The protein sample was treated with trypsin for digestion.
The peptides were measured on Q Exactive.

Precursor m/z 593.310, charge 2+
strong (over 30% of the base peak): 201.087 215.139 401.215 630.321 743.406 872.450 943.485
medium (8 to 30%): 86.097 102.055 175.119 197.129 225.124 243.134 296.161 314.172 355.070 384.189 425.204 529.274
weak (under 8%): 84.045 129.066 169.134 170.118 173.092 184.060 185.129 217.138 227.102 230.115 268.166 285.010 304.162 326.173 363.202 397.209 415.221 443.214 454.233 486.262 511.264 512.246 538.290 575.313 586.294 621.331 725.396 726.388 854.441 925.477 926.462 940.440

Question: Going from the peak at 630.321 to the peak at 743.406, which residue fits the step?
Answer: Taking the difference yields 113.085, in agreement with leucine or isoleucine (L/I), residue mass 113.084.

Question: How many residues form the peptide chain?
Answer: 10 residues in total.

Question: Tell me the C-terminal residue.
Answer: R = arginine.

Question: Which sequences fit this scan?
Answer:
- EIAELTQPER: 99%

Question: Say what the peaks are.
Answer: 84.045 [imm(E-H2O)]; 86.097 [imm(L/I)]; 102.055 [a1]; 173.092 [AE-CO internal]; 175.119 [y1]; 185.129 [IA internal]; 201.087 [AE internal]; 215.139 [a2]; 225.124 [b2-H2O]; 227.102 [PE internal]; 230.115 [TQ internal]; 243.134 [b2]; 296.161 [b3-H2O]; 304.162 [y2]; 314.172 [b3]; 363.202 [y6-H2O++]; 384.189 [y3-NH3]; 401.215 [y3]; 415.221 [a4]; 425.204 [b4-H2O]; 443.214 [b4]; 511.264 [y4-H2O]; 512.246 [y4-NH3]; 529.274 [y4]; 538.290 [b5-H2O]; 630.321 [y5]; 725.396 [y6-H2O]; 743.406 [y6]; 854.441 [y7-H2O]; 872.450 [y7]; 925.477 [y8-H2O]; 926.462 [y8-NH3]; 943.485 [y8]

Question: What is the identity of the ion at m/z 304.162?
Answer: The m/z 304.162 peak is y2, meaning the last 2 residues (ER), charge 1+.

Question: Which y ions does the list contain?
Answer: y1, y2, y3, y4, y5, y6, y7 and y8.